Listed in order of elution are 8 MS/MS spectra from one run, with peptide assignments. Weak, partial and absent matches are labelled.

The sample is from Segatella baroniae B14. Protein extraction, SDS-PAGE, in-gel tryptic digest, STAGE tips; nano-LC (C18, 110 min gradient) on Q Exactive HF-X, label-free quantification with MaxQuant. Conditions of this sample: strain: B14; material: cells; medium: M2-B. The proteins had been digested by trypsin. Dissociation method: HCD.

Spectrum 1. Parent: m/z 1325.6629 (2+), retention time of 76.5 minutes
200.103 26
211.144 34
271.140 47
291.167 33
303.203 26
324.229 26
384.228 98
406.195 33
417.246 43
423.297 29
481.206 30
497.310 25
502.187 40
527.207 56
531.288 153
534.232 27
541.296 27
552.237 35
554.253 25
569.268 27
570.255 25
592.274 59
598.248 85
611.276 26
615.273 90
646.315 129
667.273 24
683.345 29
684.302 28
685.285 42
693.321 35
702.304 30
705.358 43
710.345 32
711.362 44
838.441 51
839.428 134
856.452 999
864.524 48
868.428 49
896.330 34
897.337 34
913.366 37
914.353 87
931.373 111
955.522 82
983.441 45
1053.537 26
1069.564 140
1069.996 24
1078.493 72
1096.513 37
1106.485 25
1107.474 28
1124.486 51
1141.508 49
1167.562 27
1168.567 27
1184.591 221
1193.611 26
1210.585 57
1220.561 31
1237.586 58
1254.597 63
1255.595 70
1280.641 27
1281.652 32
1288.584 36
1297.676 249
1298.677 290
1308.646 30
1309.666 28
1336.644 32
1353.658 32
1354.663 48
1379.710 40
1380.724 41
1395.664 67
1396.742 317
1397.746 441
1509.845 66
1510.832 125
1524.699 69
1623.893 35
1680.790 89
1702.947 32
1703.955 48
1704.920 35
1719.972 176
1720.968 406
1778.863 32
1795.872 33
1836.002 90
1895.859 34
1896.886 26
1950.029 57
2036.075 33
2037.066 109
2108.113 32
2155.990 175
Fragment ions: 303.203: y3 +GVK; 417.246: y4 +N; 531.288: y5 +N; 646.315: y6 +D; 856.452: y8 +PI; 955.522: y9 +V; 1069.564: y10 +N; 1184.591: y11 +D; 1297.676: y12 +I; 1396.742: y13 +V; 1719.972: y16 +PLI; 2036.075: y19 +SND; 615.273: b7; 702.304: b8 +S; 931.373: b10 +ND; 1141.508: b12 +PL; 1254.597: b13 +I; 1353.658: b14 +V; 838.441: y8-18; 839.428: y8-17; 1167.562: y11-17; 1280.641: y12-17; 1379.710: y13-17; 1702.947: y16-17; 527.207: b6-17; 598.248: b7-17; 685.285: b8-17; 913.366: b10-18; 914.353: b10-17; 1124.486: b12-17; 1336.644: b14-17; 211.144: internal PL; 271.140: internal NGV; 324.229: internal PLI; 423.297: internal PLIV; 554.253: internal PIDNN; 611.276: internal PIDNNG; 1168.567: y11-17 13C; 1255.595: b13 13C; 1281.652: y12-17 13C; 1298.677: y12 13C; 1354.663: b14 13C; 1380.724: y13-17 13C; 1397.746: y13 13C; 1703.955: y16-17 13C
Sequence: GGS[Formyl]SLNASNDPLIVIDNVPIDNNGVK [40%] or GGSS[Formyl]LNASNDPLIVIDNVPIDNNGVK [40%]
The fragments leave the site open.

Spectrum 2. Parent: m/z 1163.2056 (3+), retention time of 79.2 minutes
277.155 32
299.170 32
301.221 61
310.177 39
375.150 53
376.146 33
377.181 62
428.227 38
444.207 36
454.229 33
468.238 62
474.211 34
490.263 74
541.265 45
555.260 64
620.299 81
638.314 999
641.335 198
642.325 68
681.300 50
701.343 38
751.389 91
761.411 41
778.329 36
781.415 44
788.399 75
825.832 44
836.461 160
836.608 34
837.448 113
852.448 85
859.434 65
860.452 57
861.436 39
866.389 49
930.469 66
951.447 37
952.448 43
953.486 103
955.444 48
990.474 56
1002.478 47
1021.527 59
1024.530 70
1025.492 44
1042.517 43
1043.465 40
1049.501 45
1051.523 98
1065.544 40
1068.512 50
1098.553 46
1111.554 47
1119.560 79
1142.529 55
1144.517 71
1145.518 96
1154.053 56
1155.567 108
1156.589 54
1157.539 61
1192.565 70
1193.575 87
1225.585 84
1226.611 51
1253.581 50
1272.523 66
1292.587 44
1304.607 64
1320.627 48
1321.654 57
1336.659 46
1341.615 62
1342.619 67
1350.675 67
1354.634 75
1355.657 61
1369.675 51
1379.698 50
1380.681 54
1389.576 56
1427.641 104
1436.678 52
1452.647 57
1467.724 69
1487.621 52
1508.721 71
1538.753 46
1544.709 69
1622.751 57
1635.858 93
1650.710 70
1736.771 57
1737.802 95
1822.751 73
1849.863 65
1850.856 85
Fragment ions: 454.229: y4; 541.265: y5 +S; 638.314: y6 +P; 751.389: y7 +I; 852.448: y8 +T; 953.486: y9 +T; 1024.530: y10 +A; 1111.554: y11 +S; 1225.585: y12 +N; 1354.634: y13 +E; 1467.724: y14 +L; 1538.753: y15 +A; 681.300: b6; 1272.523: b11; 1487.621: b13 +SQ; 620.299: y6-18; 468.238: y9-18(2+); 1336.659: y13-18; 299.170: internal LGQ; 444.207: internal LENS
Sequence: GVYDVM[Oxidation]NADQYSQYLGQALENSATTIPSGYSK isolated at M+1 [90%]

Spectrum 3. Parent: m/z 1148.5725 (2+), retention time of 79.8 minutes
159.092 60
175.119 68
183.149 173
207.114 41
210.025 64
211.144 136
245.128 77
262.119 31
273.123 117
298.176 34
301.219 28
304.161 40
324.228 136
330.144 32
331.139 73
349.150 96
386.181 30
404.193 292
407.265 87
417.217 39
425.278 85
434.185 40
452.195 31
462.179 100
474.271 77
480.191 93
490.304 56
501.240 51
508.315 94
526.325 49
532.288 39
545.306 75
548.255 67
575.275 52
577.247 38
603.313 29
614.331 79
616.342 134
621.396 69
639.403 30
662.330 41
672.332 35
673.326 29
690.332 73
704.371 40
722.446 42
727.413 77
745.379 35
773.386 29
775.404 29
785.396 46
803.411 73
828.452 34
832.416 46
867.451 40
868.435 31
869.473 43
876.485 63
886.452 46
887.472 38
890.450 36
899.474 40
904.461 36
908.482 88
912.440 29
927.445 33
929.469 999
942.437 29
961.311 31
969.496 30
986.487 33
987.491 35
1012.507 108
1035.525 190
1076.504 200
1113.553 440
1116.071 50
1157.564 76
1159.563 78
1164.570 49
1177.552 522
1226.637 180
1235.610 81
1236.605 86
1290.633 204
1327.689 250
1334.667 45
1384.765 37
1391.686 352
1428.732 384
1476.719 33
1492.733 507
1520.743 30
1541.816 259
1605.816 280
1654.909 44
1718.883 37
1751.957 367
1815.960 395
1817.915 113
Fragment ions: 175.119: y1 +R; 304.161: y2 +E; 474.271: y4 +GI; 545.306: y5 +A; 616.342: y6 +A; 745.379: y7 +E; 832.416: y8 +S; 929.469: y9 +P; 1076.504: y10 +M[Oxidation]; 1177.552: y11 +T; 1290.633: y12 +I; 1391.686: y13 +T; 1492.733: y14 +T; 1605.816: y15 +L; 1718.883: y16 +I; 1815.960: y17 +P; 908.482: y17(2+); 349.150: b4; 480.191: b5 +M; 577.247: b6 +P; 690.332: b7 +I; 803.411: b8 +L; 904.461: b9 +T; 912.440: y9-17; 1012.507: y10-64; 1113.553: y11-64; 1226.637: y12-64; 1327.689: y13-64; 1428.732: y14-64; 1541.816: y15-64; 1654.909: y16-64; 1751.957: y17-64; 876.485: y17-64(2+); 899.474: y17-18(2+); 331.139: b4-18; 462.179: b5-18; 785.396: b8-18; 886.452: b9-18; 987.491: b10-18; 207.114: a2; 452.195: a5; 662.330: a7; 1116.071: parent-64(2+); 183.149: internal PI-28; 211.144: internal PI; 262.119: internal FGG; 324.228: internal PIL; 425.278: internal PILT; 526.325: internal PILTT
Sequence: SFGGMPILTTITM[Oxidation]PSEAAGIER isolated at M+1 [99%]

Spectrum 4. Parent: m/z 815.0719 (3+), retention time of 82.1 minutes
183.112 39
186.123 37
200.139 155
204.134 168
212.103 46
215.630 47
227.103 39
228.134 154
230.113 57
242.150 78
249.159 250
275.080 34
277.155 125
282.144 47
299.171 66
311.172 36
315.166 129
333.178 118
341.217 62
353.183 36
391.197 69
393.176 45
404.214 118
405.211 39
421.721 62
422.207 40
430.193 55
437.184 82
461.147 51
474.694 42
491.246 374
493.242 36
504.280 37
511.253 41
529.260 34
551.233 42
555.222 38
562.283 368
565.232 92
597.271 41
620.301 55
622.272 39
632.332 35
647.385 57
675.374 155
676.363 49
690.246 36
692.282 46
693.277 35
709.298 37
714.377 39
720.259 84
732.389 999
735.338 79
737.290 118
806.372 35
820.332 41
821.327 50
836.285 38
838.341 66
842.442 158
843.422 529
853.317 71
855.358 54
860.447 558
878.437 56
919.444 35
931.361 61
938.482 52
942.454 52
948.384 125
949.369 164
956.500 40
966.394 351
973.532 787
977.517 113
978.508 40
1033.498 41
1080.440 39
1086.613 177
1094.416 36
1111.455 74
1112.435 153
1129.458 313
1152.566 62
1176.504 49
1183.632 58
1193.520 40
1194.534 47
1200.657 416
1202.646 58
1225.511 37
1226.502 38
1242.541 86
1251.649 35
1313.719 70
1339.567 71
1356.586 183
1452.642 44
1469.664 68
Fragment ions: 204.134: y2 +GK; 333.178: y3 +E; 404.214: y4 +A; 491.246: y5 +S; 562.283: y6 +A; 675.374: y7 +L; 732.389: y8 +G; 860.447: y9 +Q; 973.532: y10 +L; 1086.613: y11 +I; 1200.657: y12 +N; 277.155: b2 +LY; 437.184: b3 +C[Carbamidomethyl]; 551.233: b4 +N; 737.290: b6 +GE; 838.341: b7 +T; 966.394: b8 +Q; 1129.458: b9 +Y; 1242.541: b10 +I; 1356.586: b11 +N; 1469.664: b12 +I; 186.123: y2-18; 315.166: y3-18; 714.377: y8-18; 842.442: y9-18; 843.422: y9-17; 421.721: y9-18(2+); 956.500: y10-17; 1183.632: y12-17; 720.259: b6-17; 820.332: b7-18; 948.384: b8-18; 949.369: b8-17; 1111.455: b9-18; 1112.435: b9-17; 1225.511: b10-17; 1339.567: b11-17; 1452.642: b12-17; 249.159: a2; 709.298: a6; 200.139: internal IN-28; 212.103: internal TQ-18; 228.134: internal IN; 230.113: internal TQ; 242.150: internal LQ; 275.080: internal C[Carbamidomethyl]N; 299.171: internal LQG; 341.217: internal INI; 391.197: internal YIN; 393.176: internal TQY; 405.211: internal QYI; 461.147: internal C[Carbamidomethyl]NGE; 504.280: internal YINI
Sequence: LYC[Carbamidomethyl]NGETQYINILQGLASAEGK isolated at M+1 [99%]

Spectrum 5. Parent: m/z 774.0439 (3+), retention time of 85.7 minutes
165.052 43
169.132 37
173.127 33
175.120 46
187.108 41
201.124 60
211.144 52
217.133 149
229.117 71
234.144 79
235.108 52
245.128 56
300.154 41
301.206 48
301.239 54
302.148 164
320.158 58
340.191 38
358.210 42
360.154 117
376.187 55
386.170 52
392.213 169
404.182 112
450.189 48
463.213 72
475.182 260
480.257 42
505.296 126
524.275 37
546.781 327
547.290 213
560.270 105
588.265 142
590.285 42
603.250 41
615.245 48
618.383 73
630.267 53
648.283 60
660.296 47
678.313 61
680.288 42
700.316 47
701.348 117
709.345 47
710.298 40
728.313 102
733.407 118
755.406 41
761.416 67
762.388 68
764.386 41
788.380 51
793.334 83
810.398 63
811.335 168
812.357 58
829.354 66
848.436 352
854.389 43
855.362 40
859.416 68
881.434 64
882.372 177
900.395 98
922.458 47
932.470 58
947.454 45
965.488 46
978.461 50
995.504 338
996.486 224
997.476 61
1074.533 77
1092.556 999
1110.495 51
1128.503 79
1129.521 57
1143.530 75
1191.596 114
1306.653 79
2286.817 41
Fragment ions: 234.144: y2 +SK; 392.213: y4 +SA; 505.296: y5 +I; 618.383: y6 +I; 733.407: y7 +D; 848.436: y8 +D; 995.504: y9 +F; 1092.556: y10 +P; 546.781: y10(2+); 1306.653: y12 +DV; 320.158: b3 +ATF; 829.354: b8; 900.395: b9 +A; 1128.503: b11 +ID; 302.148: b3-18; 648.283: b7-18; 811.335: b8-18; 882.372: b9-18; 1110.495: b11-18; 173.127: internal IS-28; 201.124: internal IS; 217.133: internal PF-28; 229.117: internal ID; 235.108: internal YA; 245.128: internal PF; 300.154: internal AID; 360.154: internal PFD; 475.182: internal PFDD; 588.265: internal PFDDI; 701.348: internal PFDDII
Sequence: ATFMGGTYAIDVPFDDIISASK isolated at M+1 [99%]

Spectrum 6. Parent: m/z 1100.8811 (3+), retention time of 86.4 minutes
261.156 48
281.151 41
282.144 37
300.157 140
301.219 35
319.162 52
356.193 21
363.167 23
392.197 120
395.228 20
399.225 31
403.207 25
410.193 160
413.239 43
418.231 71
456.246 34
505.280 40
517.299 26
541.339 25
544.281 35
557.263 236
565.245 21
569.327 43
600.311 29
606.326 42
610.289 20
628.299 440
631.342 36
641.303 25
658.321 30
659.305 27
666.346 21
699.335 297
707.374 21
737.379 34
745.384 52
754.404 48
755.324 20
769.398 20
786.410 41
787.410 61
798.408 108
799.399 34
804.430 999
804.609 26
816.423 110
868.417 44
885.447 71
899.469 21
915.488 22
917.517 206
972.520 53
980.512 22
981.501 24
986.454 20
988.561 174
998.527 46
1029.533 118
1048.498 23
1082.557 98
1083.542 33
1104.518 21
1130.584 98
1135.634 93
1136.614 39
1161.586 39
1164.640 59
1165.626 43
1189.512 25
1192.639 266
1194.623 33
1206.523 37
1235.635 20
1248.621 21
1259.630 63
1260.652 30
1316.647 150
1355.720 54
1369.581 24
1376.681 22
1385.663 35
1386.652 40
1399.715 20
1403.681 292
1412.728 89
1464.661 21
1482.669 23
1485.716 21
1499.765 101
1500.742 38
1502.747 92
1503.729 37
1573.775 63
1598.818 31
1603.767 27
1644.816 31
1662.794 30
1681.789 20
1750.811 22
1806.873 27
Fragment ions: 261.156: y2 +NK; 392.197: y3 +M; 505.280: y4 +I; 606.326: y5 +T; 707.374: y6 +T; 804.430: y7 +P; 917.517: y8 +I; 988.561: y9 +A; 1135.634: y10 +F; 1192.639: y11 +G; 1355.720: y12 +Y; 1412.728: y13 +G; 1499.765: y14 +S; 1662.794: y15 +Y; 1806.873: y17 +GS; 1500.742: y28(2+); 300.157: b3 +GEL; 399.225: b4 +V; 456.246: b5 +G; 569.327: b6 +I; 754.404: b8 +NA; 786.410: y7-18; 787.410: y7-17; 1644.816: y15-18; 282.144: b3-18; 666.346: b7-17; 737.379: b8-17; 541.339: a6; 356.193: internal GINA; 413.239: internal IPTT; 544.281: internal PTTIM; 658.321: internal PTTIMN
Sequence: GELVGINAM[Oxidation]LYSQTGSYSGYGFAIPTTIMNK isolated at M+1 [85%]

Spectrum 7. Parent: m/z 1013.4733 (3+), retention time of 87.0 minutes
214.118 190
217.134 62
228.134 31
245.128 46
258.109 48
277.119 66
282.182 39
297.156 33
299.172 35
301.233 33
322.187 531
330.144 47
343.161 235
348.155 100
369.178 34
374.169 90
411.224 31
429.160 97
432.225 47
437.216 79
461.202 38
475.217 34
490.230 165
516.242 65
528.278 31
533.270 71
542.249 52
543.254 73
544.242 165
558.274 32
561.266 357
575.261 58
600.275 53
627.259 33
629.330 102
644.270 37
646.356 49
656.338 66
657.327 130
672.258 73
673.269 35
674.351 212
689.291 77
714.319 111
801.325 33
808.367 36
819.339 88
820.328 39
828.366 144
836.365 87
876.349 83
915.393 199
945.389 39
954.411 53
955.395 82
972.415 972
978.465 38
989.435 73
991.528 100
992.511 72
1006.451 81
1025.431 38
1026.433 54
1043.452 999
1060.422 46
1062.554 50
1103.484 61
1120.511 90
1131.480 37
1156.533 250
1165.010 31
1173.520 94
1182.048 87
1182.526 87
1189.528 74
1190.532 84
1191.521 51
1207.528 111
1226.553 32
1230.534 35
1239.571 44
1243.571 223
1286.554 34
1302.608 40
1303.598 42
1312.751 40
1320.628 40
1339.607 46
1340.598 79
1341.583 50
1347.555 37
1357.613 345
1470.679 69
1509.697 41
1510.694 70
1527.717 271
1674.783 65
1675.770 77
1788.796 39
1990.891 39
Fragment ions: 322.187: y2 +FR; 437.216: y3 +D; 600.275: y4 +Y; 714.319: y5 +N; 828.366: y6 +N; 915.393: y7 +S; 972.415: y8 +G; 1043.452: y9 +A; 1156.533: y10 +L; 1243.571: y11 +S; 1357.613: y12 +N; 1470.679: y13 +L; 1527.717: y14 +G; 1674.783: y15 +F; 1182.048: y21(2+); 214.118: b2 +NV; 343.161: b3 +E; 490.230: b4 +F; 561.266: b5 +A; 674.351: b6 +L; 1509.697: b13; 954.411: y8-18; 955.395: y8-17; 1025.431: y9-18; 1026.433: y9-17; 1226.553: y11-17; 1339.607: y12-18; 1340.598: y12-17; 1510.694: y14-17; 1173.520: y21-17(2+); 543.254: b5-18; 544.242: b5-17; 656.338: b6-18; 657.327: b6-17; 533.270: a5; 646.356: a6; 217.134: internal PF-28; 228.134: internal LN; 245.128: internal PF; 277.119: internal EF; 282.182: internal ALP; 330.144: internal EFA-18; 348.155: internal EFA; 374.169: internal PFE; 432.225: internal NFGL; 461.202: internal PFES; 689.291: internal PFESNN
Sequence: NVEFALPFESNNFGLNSLAGSNNYDFR isolated at M+2 [45%] or NVEFALPFESN[Deamidated]NFGLNSLAGSNNYDFR isolated at M+1 [30%] or NVEFALPFESNN[Deamidated]FGLNSLAGSNNYDFR isolated at M+1 [20%]
A deamidated peptide is hard to tell from a heavier isotope of the unmodified one.

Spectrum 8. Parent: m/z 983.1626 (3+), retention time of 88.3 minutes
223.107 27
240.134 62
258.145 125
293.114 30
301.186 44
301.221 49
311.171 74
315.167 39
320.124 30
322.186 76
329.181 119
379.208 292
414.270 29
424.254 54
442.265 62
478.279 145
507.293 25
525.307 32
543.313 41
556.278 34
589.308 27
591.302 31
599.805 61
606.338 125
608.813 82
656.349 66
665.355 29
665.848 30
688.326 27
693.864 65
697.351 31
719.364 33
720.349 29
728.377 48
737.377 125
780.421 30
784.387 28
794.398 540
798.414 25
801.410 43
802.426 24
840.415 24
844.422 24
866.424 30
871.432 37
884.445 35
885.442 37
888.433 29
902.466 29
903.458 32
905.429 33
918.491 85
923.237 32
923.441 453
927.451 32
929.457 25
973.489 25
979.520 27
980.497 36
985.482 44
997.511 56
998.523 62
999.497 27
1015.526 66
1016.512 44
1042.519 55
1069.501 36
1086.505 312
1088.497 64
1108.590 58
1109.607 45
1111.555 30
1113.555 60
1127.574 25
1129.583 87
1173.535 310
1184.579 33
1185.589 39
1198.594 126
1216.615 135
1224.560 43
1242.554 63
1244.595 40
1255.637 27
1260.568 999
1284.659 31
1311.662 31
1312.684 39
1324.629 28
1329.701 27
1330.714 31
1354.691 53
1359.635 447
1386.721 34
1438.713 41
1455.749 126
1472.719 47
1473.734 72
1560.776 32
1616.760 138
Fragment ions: 322.186: y2 +FR; 379.208: y3 +G; 478.279: y4 +V; 606.338: y5 +Q; 737.377: y6 +M; 794.398: y7 +G; 923.441: y8 +E; 1086.505: y9 +Y; 1173.535: y10 +S; 1260.568: y11 +S; 1359.635: y12 +V; 1472.719: y13 +L; 1616.760: y15 +GS; 258.145: b3 +SIG; 329.181: b4 +A; 442.265: b5 +L; 543.313: b6 +T; 801.410: b9 +GNS; 1129.583: b12 +TLN; 1216.615: b13 +S; 1329.701: b14 +L; 1386.721: b15 +G; 589.308: y5-17; 720.349: y6-17; 905.429: y8-18; 1242.554: y11-18; 240.134: b3-18; 311.171: b4-18; 424.254: b5-18; 525.307: b6-18; 697.351: b8-17; 784.387: b9-17; 884.445: b10-18; 998.523: b11-17; 1312.684: b14-17; 1455.749: b16-18; 301.186: a4; 414.270: a5; 293.114: internal YE; 315.167: internal LNS; 885.442: b10-18 13C; 1330.714: b14 13C; 1473.734: y13 13C
Sequence: SIGALTGNSTLNSLGSLVSSYEGMQVGFR isolated at M+2 [99%]